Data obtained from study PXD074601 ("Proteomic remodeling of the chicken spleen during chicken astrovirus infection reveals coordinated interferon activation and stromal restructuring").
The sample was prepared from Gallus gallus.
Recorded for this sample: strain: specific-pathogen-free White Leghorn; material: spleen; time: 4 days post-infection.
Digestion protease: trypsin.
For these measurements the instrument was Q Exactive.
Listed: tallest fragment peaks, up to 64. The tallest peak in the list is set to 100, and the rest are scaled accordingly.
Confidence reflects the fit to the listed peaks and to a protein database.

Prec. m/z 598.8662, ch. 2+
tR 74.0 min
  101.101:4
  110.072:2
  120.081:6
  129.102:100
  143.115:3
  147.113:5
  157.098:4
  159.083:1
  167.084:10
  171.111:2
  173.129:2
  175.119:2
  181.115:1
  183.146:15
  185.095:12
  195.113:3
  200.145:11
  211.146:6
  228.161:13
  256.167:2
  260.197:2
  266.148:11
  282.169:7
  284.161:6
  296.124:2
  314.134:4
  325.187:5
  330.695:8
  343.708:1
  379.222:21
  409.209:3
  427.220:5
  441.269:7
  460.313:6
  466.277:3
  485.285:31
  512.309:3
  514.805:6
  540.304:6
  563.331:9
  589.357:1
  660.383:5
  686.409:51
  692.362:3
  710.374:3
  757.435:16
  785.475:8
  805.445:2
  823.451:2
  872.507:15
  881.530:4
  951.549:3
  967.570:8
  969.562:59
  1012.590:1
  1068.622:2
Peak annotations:
147.11	y1 +K
260.20	y2 +L
460.31	y4 +SL
589.36	y5 +E
686.41	y6 +P
343.71	y6^2
785.48	y7 +V
872.51	y8 +S
969.56	y9 +P
485.29	y9^2
1068.62	y10 +V
256.17	b5^2
129.10	y1-18
951.55	y9-18
211.15	b2-17
266.15	internal VPS-18
284.16	internal VPS
296.12	internal PES-18
314.13	internal PES
427.22	internal PESL
540.30	internal PESLL
Top candidate: KVPSVPESLLK (0.99)
Molecular formula: C55H97N13O16
Precursor error: +0.2 ppm
Bond coverage: 9 of 10
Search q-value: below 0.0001
Observed mass: 1195.718 Da
Order not fixed by the main ion series: S8-L9